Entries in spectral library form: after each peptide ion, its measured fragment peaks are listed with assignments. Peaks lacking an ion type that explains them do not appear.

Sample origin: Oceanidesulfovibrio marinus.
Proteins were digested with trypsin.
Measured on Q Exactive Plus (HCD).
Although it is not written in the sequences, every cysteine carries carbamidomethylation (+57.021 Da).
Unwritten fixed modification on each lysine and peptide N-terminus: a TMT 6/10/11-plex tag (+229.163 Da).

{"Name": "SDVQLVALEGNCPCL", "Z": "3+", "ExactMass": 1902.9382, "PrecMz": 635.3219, "masses": [101.071,102.055,132.102,133.043,157.133,185.128,230.096,230.170,243.134,258.090,274.121,292.132,332.102,389.185,418.121,432.229,461.144,531.297,549.216,659.356,744.445,772.440,871.508,942.544,1055.632], "heights": [10,5,11,17,10,11,19,17,6,40,5,28,11,100,5,15,7,25,14,100,6,88,26,26,5], "label": ["Imm-Q","Imm-E","y1","Imm-C(cam)","internal AL-CO","internal AL","internal CP-CO","whole tag","internal LE","internal CP","y2-H2O","y2","internal GNC","y3","internal CPC","b2","internal EGNC","b3","y4","b4","a5","b5","b6","b7","b8"]}
Reliability: 0.99